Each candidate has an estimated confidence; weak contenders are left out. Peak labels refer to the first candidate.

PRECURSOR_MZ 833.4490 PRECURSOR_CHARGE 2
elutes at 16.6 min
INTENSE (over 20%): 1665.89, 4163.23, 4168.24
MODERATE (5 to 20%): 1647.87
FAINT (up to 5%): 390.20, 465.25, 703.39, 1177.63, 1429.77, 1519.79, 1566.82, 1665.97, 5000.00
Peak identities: 390.20 y3 +ENK; 1429.77 y12; 1566.82 y13 +H; 465.25 b4; 1177.63 b10; 1519.79 b13 +VEN; 1665.89 p
Proposed sequence: VHLDKNQQTLVENK [90%]
PTMs: none | Molecular formula: C71H120N22O24 | Theoretical neutral mass: 1664.8846 Da | Precursor mass error: -0.7 ppm | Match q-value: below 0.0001 | Order not shown by the fragments: L3-D4, K5-L10, E12-N13

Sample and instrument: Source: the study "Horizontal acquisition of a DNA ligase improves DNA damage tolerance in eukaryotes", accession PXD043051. Sample origin: Adineta vaga. Recorded for this sample: material: whole animal soluble protein extract. The proteins had been digested by trypsin. Tandem mass spectra were obtained on timsTOF Pro.